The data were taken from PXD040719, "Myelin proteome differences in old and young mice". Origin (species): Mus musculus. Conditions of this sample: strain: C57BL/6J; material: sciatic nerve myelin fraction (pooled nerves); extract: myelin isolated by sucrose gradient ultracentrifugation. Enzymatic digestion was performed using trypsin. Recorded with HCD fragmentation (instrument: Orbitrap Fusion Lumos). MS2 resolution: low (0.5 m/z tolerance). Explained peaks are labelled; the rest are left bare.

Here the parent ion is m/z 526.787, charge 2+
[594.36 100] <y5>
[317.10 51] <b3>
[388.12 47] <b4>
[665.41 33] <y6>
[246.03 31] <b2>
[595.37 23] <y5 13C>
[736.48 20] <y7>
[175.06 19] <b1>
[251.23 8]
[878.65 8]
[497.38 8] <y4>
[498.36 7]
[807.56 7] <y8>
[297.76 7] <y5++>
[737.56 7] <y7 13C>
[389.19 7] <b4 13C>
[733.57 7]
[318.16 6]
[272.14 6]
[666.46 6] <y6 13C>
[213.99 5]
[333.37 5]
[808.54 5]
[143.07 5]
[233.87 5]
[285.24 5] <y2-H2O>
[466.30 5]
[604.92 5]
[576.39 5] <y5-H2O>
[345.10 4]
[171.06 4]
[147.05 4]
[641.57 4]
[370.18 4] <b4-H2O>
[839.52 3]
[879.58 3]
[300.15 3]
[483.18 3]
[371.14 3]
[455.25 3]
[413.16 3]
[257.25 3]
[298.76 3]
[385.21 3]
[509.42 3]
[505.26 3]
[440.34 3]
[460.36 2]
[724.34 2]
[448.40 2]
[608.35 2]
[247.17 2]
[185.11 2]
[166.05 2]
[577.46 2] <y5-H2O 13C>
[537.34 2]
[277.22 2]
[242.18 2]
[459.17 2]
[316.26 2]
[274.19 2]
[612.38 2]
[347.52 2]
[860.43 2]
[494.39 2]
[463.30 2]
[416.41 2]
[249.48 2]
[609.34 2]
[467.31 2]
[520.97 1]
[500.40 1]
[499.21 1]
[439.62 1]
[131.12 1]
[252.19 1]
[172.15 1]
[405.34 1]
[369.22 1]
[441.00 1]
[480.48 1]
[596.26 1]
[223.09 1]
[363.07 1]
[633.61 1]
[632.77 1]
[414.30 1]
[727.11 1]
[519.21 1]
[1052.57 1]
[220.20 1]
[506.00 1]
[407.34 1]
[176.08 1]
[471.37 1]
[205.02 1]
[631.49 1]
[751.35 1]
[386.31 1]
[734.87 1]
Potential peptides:
#1 (+43.01)-MAAAAPPPRK | 0.90
Molecular formula: C45H77N15O12S | Calculated mass: 1051.5597 Da | Share of listed intensity explained: 65% | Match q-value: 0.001 | From protein: Periaxin (Prx, O55103) | Protein positions: 207-216 | Organism: Mus musculus | Observed mass: 1051.559 Da | Residues whose order the peaks leave open: P7-K10